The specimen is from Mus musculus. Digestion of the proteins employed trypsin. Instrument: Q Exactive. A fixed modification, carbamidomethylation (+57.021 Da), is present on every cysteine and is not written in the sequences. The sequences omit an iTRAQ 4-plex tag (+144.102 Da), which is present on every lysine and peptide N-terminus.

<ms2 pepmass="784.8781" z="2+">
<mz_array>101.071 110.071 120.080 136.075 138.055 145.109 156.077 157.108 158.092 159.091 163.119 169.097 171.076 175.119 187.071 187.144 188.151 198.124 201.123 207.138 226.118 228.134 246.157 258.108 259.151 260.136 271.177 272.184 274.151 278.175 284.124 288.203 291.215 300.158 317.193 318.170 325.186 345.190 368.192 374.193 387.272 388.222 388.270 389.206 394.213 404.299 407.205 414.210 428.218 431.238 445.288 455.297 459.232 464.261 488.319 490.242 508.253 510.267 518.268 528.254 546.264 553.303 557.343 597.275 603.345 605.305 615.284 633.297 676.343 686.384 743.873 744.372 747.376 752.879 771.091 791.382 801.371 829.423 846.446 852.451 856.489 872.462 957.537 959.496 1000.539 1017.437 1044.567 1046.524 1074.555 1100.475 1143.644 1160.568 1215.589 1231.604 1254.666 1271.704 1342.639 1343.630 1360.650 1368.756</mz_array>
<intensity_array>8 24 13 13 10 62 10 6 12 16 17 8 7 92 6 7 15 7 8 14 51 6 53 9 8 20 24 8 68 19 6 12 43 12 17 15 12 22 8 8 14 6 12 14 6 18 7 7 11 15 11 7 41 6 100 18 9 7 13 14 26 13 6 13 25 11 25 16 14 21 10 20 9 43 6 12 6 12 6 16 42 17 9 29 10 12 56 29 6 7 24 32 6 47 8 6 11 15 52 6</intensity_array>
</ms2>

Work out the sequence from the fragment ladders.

Neutral precursor mass: 1567.742 Da, from m/z 784.8781 at charge 2+.

For the y series, read from the C-terminus and start from water plus a proton (19.018):
y1 175.119: +156.101 = R
y2 288.203: +113.084 = L/I
y3 387.272: +99.069 = V
y4 488.319: +101.047 = T
y5 603.345: +115.026 = D
What is left from the last y ion to MH+: 965.40 = a gap, left open

b ladder (N-terminus first), start = proton (1.007):
b1 274.151: +273.144 = E with the terminal +144.10
b2 345.190: +71.039 = A
b3 459.232: +114.042 = N
b4 546.264: +87.032 = S
b5 633.297: +87.033 = S

b 633.297 plus y 603.345 differs from the neutral mass plus two protons by 333.11 = a mass that would fit M(+15.99) + W

Result: EANSS<333.11>DTVLR, incomplete where a mass is shown. Each L may be isoleucine.

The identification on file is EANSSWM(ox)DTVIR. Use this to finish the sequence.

333.11 = WM(ox) (calculated 333.115)
Its calculated mass is 1567.742 Da, and the precursor gives 1567.742.

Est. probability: 0.95
Ions assigned:
175.119  y1
288.203  y2
387.272  y3
488.319  y4
603.345  y5
274.151  b1
345.190  b2
459.232  b3
546.264  b4
633.297  b5
157.108  y1-H2O
158.092  y1-NH3
271.177  y2-NH3
686.384  y6-CH4SO
872.462  y7-CH4SO
959.496  y8-CH4SO
1046.524  y9-CH4SO
1160.568  y10-CH4SO
1231.604  y11-CH4SO
528.254  b4-H2O
615.284  b5-H2O
801.371  b6-H2O
1017.437  b8-CH4SO
246.157  a1
317.193  a2
431.238  a3
518.268  a4
605.305  a5
752.879  precursor-CH4SO++
159.091  immonium W
145.109  whole tag